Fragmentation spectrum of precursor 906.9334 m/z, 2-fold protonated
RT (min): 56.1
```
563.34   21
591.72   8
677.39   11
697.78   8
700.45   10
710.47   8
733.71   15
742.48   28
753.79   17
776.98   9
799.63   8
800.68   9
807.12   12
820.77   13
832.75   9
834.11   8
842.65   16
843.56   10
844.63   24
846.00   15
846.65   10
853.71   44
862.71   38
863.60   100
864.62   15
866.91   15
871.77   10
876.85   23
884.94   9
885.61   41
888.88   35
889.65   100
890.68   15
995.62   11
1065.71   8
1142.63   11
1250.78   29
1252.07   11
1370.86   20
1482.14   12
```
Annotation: no assignments
Call: none found
Observed mass: 1811.852 Da

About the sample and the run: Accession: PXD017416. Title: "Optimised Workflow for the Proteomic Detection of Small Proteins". Material from Bacillus subtilis subsp. subtilis str. 168 was analysed. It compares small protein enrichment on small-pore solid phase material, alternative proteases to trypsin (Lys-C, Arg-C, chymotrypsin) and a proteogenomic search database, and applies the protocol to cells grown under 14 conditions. The protease here was trypsin. Peptides were fragmented with CID. Expect fragment mass errors of up to 0.5 m/z.